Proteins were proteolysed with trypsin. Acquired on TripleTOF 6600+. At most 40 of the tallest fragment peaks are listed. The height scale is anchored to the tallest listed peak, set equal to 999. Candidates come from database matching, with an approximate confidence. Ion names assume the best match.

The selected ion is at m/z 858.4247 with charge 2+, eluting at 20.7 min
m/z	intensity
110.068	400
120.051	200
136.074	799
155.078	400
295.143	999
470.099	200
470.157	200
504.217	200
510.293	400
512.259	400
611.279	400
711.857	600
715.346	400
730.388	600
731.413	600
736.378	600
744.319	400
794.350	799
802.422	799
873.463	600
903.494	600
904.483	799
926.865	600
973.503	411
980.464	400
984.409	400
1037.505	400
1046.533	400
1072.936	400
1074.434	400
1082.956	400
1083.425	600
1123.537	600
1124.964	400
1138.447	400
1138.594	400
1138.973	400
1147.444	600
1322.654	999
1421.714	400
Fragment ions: 136.074 -> immonium Y | 295.143 -> b2+ | 510.293 -> y4+ | 736.378 -> y6+ | 873.463 -> y7+ | 980.464 -> b8+ | 1322.654 -> y11+ | 1421.714 -> y12+
ID: FFVGTQYHPEYLSK (good)
Mods: none
Formula: C83H114N18O22
Explained intensity: 26%
Cleavages seen: 5 of 13
Measured neutral mass: 1714.835 Da
Residues the ladder does not order: G4-Y7, P9-E10, Y11-K14